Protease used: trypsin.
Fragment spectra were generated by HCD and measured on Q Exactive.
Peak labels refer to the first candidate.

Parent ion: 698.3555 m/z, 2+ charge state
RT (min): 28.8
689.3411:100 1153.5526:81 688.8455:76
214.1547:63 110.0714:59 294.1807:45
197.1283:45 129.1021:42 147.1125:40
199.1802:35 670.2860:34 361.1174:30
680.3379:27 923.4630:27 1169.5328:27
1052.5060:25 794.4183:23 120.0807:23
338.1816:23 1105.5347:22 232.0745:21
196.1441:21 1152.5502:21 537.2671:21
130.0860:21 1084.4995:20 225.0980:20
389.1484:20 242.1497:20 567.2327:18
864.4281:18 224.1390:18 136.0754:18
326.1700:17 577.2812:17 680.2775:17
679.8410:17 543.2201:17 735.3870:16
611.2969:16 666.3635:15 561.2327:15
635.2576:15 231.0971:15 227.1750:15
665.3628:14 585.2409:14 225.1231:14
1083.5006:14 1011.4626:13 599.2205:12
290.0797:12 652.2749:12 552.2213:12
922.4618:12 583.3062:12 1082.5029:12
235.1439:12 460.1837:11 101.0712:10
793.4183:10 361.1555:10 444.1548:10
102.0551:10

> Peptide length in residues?
13 residues.

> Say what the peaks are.
y1 at 147.1125 | y7 at 735.3870 | y8 at 864.4281 | y9 at 1011.4626 | y10 at 1082.5029 | y11 at 1169.5328 | b2 at 227.1750 | y1-H2O at 129.1021 | y1-NH3 at 130.0860 | y11-CH4SO at 1105.5347 | a2 at 199.1802 | Imm-E at 102.0551 | y10 M+1 at 1083.5006

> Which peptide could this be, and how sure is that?
1. LLSAM(+15.99)ESTASLEK - 0.99

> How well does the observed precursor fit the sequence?
The theoretical value, m/z 698.3554, yields a relative error of +0.1 ppm.

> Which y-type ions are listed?
y1, y7, y8, y9, y10 and y11.

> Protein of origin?
Cardiomyopathy-associated protein 5 (CMYA5, Q8N3K9), residues 3665 to 3677.

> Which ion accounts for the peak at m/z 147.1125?
The signal at m/z 147.1125 is annotated y1: the last residue (K), charge 1+.